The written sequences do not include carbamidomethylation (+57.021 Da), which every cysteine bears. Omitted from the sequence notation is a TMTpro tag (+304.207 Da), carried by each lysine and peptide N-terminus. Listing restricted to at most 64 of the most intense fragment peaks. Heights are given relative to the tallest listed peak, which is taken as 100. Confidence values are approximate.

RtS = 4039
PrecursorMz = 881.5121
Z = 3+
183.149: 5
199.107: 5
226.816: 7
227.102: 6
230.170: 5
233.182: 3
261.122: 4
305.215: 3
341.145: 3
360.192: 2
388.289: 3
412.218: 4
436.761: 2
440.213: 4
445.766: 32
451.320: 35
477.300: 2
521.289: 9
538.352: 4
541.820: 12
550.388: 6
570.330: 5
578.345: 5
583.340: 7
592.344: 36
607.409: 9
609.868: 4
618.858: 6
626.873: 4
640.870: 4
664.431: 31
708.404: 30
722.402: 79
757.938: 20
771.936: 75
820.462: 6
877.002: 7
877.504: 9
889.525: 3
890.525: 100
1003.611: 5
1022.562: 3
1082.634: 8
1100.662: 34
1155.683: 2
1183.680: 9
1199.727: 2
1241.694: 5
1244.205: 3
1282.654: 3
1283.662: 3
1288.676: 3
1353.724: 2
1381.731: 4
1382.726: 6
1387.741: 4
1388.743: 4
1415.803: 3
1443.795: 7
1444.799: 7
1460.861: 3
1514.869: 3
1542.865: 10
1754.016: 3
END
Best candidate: TDKETPYVPIPEGGVK
ID confidence: 99%
Not ruled out: none
Mods: only the fixed ones; Chemical formula: C102[13C]21H199N21[15N]6O35; Precursor mass error: -0.1 ppm; Share of listed intensity explained: 80%; Cleavages seen: 13 of 15; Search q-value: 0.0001; Precursor neutral mass: 2641.514 Da
Assignments: y6 = 890.53, b7^2+ = 722.40, b8^2+ = 771.94, b5^2+ = 592.34, y1 = 451.32, y8 = 1100.66, y6^2+ = 445.77, y4 = 664.43, b4^2+ = 541.82, b8 = 1542.87, b5 = 1183.68, b2 = 521.29, y3 = 607.41, b10^2+ M+1 = 877.50, b4 = 1082.63, b10^2+ = 877.00, b7 M+1 = 1444.80, b5-H2O^2+ = 583.34, b7 = 1443.80, int PE = 227.10, b9^2+ = 820.46, y2 = 550.39, int PYVPI = 570.33, y7 = 1003.61, int TP = 199.11, int PEGGV = 440.21, b6^2+ = 640.87, int PY = 261.12, a8 = 1514.87, intact tag = 305.22, a7 = 1415.80, int PEGG = 341.15, int PYV = 360.19, b3^2+ = 477.30, y9 = 1199.73, a5 = 1155.68, y6-H2O^2+ = 436.76

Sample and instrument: Digested with trypsin. These spectra were measured on Orbitrap Fusion Lumos.